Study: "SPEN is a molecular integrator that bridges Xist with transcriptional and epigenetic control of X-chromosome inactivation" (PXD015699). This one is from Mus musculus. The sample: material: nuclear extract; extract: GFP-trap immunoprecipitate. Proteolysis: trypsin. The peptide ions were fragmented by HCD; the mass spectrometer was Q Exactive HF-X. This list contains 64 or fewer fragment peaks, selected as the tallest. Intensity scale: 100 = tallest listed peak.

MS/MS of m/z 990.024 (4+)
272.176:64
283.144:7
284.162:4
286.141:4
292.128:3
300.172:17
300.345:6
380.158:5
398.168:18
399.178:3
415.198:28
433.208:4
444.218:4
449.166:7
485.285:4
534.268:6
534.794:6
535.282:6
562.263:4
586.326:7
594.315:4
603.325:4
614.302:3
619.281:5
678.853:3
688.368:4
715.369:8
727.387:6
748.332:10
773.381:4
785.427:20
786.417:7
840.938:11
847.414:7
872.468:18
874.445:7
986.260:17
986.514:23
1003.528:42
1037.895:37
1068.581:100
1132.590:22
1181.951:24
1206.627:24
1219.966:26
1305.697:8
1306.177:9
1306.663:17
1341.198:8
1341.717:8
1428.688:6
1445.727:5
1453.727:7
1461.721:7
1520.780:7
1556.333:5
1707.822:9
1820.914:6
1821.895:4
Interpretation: WLDFGEVATQEALKLIHPIDNITFHPVSPVVNNSR
Assignment confidence: strong
Not ruled out: none
PTMs: none; Formula: C181H278N48O52; Calculated monoisotopic mass: 3956.0585 Da; Matched intensity: 58%; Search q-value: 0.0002; From protein: Abasic site processing protein HMCES (Hmces, Q8R1M0); Location: 225-259; Observed mass: 3956.067 Da; Residues whose order the peaks leave open: W1-L2, A8-H17, P18-D20, N21-I22, T23-F24, P26-V27, V30-R35
Assigned peaks: 272.176 (a2) | 284.162 (int. PVS) | 286.141 (int. GEV) | 300.172 (b2) | 415.198 (b3) | 433.208 (int. LDFG) | 449.166 (int. DFGE) | 534.268 (a4) | 534.794 (y10^2) | 562.263 (b4) | 594.315 (y11-18^2) | 603.325 (y11^2) | 619.281 (b5) | 688.368 (y6) | 727.387 (y13^2) | 748.332 (b6) | 785.427 (y7) | 840.938 (y15^2) | 847.414 (b7) | 872.468 (y8) | 1003.528 (y18^2) | 1068.581 (y10) | 1132.590 (y31^3) | 1219.966 (y33^3) | 1453.727 (y13) | 1820.914 (y33-17^2)